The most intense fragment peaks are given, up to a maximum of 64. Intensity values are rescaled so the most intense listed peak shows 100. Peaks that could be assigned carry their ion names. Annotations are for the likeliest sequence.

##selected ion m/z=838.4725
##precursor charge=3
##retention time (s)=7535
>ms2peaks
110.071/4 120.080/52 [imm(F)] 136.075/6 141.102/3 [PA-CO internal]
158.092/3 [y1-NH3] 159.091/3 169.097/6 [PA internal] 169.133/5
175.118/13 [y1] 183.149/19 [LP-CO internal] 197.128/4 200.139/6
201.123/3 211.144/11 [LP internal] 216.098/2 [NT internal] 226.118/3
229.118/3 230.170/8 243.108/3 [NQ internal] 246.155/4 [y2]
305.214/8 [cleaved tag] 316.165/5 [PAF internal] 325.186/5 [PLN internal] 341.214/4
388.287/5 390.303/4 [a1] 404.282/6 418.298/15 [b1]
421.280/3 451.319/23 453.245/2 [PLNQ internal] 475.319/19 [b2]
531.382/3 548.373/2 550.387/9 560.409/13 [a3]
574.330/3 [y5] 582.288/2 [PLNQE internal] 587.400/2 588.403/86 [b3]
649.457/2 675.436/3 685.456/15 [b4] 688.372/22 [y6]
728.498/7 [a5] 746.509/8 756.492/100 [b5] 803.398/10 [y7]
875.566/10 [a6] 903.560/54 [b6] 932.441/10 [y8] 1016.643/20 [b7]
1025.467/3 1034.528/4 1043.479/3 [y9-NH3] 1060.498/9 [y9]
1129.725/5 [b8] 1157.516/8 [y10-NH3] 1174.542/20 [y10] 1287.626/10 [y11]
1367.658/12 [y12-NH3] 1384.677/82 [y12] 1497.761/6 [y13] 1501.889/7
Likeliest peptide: [+304.2071]-LGLPAFLLPLNQEDNTNLAR
Confidence in the match: secure, 99%
Calculated monoisotopic mass: 2512.3974 Da; Precursor mass error: -0.7 ppm; Matched intensity: 84%; Backbone bonds with an ion: 17 of 19; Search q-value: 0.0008; From protein: Protein arginine N-methyltransferase 5 (Prmt5, Q8CIG8); Observed mass: 2512.396 Da; Specificity: one end was not made by the enzyme

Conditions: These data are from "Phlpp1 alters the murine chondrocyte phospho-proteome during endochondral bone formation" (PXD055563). Derived from Mus musculus. Experimental condition: material: chondrocytes; extract: total protein (unenriched); fraction: 10. The protein sample was treated with trypsin for digestion. The measurements were made on Orbitrap Fusion Lumos.